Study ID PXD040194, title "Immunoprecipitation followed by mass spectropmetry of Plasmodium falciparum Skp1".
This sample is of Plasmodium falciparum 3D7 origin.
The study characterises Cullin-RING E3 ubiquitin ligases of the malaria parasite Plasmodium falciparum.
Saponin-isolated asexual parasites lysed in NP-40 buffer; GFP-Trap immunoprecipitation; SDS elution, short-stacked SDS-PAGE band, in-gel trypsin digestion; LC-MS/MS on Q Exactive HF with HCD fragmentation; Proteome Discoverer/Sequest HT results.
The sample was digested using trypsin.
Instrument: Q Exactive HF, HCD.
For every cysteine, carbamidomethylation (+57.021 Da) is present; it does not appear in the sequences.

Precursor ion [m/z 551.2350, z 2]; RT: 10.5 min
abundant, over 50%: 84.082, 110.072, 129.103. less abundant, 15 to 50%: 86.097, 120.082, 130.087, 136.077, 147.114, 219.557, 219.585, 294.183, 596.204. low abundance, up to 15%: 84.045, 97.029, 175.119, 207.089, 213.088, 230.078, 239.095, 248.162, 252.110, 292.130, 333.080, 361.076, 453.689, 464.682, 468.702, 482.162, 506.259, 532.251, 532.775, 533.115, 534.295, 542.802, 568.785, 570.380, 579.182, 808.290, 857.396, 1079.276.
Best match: HNDDNPDFK
Estimated probability: 99%
Next best: none in contention
Mods: none
Elemental formula: C46H64N14O18
Calculated monoisotopic mass: 1100.4523 Da
Precursor error: +2.9 ppm
Backbone bonds with an ion: 5 of 8
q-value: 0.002
From protein: Aminopeptidase P (APP, A0A144A2H0)
Protein's organism: Plasmodium falciparum
Precursor neutral mass: 1100.455 Da
Order not fixed by the main ion series: H1-N2, P6-D7
Annotation: [(84.082, "immonium K-NH3"), (110.072, "immonium H"), (120.082, "immonium F"), (129.103, "y1-H2O"), (130.087, "y1-NH3"), (147.114, "y1"), (213.088, "int PD"), (230.078, "int ND"), (252.110, "b2"), (294.183, "y2"), (482.162, "b4"), (506.259, "y4"), (579.182, "b5-NH3"), (596.204, "b5"), (808.290, "b7")]